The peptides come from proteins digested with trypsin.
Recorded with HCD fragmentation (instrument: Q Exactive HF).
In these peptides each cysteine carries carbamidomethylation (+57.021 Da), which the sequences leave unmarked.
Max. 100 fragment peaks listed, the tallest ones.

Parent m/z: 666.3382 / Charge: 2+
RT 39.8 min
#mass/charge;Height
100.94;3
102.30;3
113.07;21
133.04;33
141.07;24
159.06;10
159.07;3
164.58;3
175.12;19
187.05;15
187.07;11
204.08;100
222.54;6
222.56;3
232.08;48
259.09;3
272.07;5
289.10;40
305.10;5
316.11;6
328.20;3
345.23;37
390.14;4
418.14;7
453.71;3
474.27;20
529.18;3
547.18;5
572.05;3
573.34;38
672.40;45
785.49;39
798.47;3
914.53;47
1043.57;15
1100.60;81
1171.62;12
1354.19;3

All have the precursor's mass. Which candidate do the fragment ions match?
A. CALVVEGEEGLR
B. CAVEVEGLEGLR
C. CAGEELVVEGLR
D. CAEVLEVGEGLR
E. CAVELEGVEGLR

The peptide is CAGEELVVEGLR (C).

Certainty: 0.99
Assigned peaks:
| m/z | ion |
|---|---|
| 133.04 | a1 |
| 175.12 | y1 |
| 187.07 | int(GE) |
| 204.08 | a2 |
| 232.08 | b2 |
| 259.09 | int(EE) |
| 289.10 | b3 |
| 316.11 | int(GEE) |
| 328.20 | y3-NH3 |
| 345.23 | y3 |
| 390.14 | a4 |
| 418.14 | b4 |
| 474.27 | y4 |
| 529.18 | b5-H2O |
| 547.18 | b5 |
| 573.34 | y5 |
| 672.40 | y6 |
| 785.49 | y7 |
| 914.53 | y8 |
| 1043.57 | y9 |
| 1100.60 | y10 |
| 1171.62 | y11 |